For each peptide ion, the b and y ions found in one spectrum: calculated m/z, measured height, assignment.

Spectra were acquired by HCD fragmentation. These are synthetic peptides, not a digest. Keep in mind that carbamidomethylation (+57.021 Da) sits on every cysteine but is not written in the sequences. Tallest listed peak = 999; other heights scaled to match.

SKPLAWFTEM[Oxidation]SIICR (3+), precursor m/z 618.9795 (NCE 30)
175.12 | 145 (y1+)
216.13 | 440 (b2+)
224.62 | 24 (y3++)
335.15 | 338 (y2+)
398.20 | 107 (y6++)
426.27 | 25 (b4+)
448.23 | 999 (y3+)
462.72 | 25 (y7++)
497.31 | 131 (b5+)
513.24 | 48 (y8++)
561.32 | 386 (y4+)
586.78 | 63 (y9++)
648.35 | 924 (y5+)
683.39 | 247 (b6+)
795.39 | 500 (y6+)
820.40 | 113 (y13++)
830.46 | 119 (b7+)
924.43 | 260 (y7+)
931.50 | 80 (b8+)
1025.48 | 313 (y8+)
1060.55 | 119 (b9+)
1172.54 | 104 (y9+)
1207.58 | 40 (b10+)
1294.61 | 53 (b11+)
1429.66 | 16 (y11+)

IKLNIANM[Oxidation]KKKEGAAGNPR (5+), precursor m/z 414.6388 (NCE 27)
136.59 | 228 (y2++)
175.12 | 205 (y1+)
193.61 | 21 (y3++)
222.12 | 10 (y4++)
235.16 | 8 (b4++)
242.19 | 123 (b2+)
257.64 | 36 (y5++)
272.17 | 999 (y2+)
291.70 | 13 (b5++)
293.16 | 7 (y6++)
327.22 | 4 (b6++)
355.27 | 48 (b3+)
385.89 | 10 (y11+++)
386.21 | 163 (y3+)
434.90 | 40 (y12+++)
443.24 | 450 (y4+)
450.24 | 49 (y9++)
457.76 | 11 (b8++)
469.31 | 160 (b4+)
472.92 | 239 (y13+++)
496.60 | 684 (y14+++)
514.27 | 285 (y5+)
514.29 | 285 (y10++)
519.30 | 27 (b14+++)
534.29 | 148 (y15+++)
542.98 | 26 (b15+++)
561.99 | 125 (b16+++)
572.31 | 169 (y16+++)
578.33 | 45 (y11++)
582.40 | 43 (b5+)
585.31 | 43 (y6+)
600.00 | 14 (b17+++)
610.00 | 104 (y17+++)
642.33 | 72 (y7+)
651.85 | 28 (y12++)
708.87 | 21 (y13++)
744.39 | 32 (y14++)
771.37 | 27 (y8+)
899.47 | 8 (y9+)

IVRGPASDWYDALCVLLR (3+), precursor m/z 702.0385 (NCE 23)
175.12 | 204 (y1+)
213.16 | 21 (b2+)
288.20 | 418 (y2+)
330.70 | 152 (y5++)
369.26 | 13 (b3+)
387.24 | 143 (y6++)
398.72 | 89 (b8++)
401.29 | 251 (y3+)
422.76 | 77 (y7++)
480.27 | 62 (y8++)
491.76 | 366 (b9++)
500.36 | 257 (y4+)
561.80 | 213 (y9++)
573.29 | 263 (b10++)
594.37 | 47 (b6+)
630.80 | 579 (b11++)
654.84 | 69 (y10++)
660.39 | 999 (y5+)
666.32 | 690 (b12++)
722.86 | 254 (b13++)
755.87 | 16 (y12++)
773.47 | 536 (y6+)
796.43 | 247 (b8+)
802.88 | 154 (b14++)
839.92 | 57 (y14++)
844.51 | 350 (y7+)
852.41 | 179 (b15++)
908.96 | 204 (b16++)
946.48 | 41 (y16++)
959.53 | 704 (y8+)
965.50 | 61 (b17++)
982.51 | 346 (b9+)
1122.60 | 190 (y9+)
1145.57 | 84 (b10+)
1260.60 | 61 (b11+)
1331.64 | 71 (b12+)
1444.72 | 52 (b13+)

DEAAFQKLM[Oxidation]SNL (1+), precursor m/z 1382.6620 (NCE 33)
245.08 | 176 (b2+)
316.11 | 707 (b3+)
387.15 | 999 (b4+)
480.21 | 37 (y4+)
534.22 | 470 (b5+)
593.30 | 50 (y5+)
662.28 | 338 (b6+)
721.39 | 467 (y6+)
790.37 | 152 (b7+)
849.45 | 118 (y7+)
903.46 | 976 (b8+)
996.52 | 103 (y8+)
1050.49 | 184 (b9+)
1067.56 | 51 (y9+)
1137.52 | 67 (b10+)
1138.59 | 41 (y10+)
1251.57 | 47 (b11+)
1267.64 | 23 (y11+)

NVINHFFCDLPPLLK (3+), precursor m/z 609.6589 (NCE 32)
147.11 | 104 (y1+)
214.12 | 270 (b2+)
260.20 | 122 (y2+)
284.20 | 95 (y5++)
327.20 | 35 (b3+)
340.74 | 7 (y6++)
373.28 | 24 (y3+)
470.33 | 183 (y4+)
478.27 | 16 (y8++)
567.39 | 999 (y5+)
574.25 | 25 (b9++)
578.30 | 40 (b5+)
680.47 | 214 (y6+)
693.87 | 199 (y11++)
725.37 | 53 (b6+)
750.89 | 91 (y12++)
795.50 | 172 (y7+)
807.43 | 262 (y13++)
856.96 | 30 (y14++)
872.44 | 36 (b7+)
955.53 | 139 (y8+)
1032.47 | 9 (b8+)
1102.60 | 138 (y9+)
1147.50 | 60 (b9+)
1249.66 | 107 (y10+)
1260.58 | 22 (b10+)
1386.72 | 15 (y11+)

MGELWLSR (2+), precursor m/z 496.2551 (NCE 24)
175.12 | 148 (y1+)
189.07 | 303 (b2+)
262.15 | 213 (y2+)
281.16 | 28 (y4++)
318.11 | 631 (b3+)
337.70 | 31 (y5++)
375.24 | 385 (y3+)
402.22 | 14 (y6++)
430.73 | 20 (y7++)
431.20 | 172 (b4+)
561.31 | 944 (y4+)
617.28 | 92 (b5+)
674.40 | 731 (y5+)
730.36 | 46 (b6+)
803.44 | 262 (y6+)
860.46 | 999 (y7+)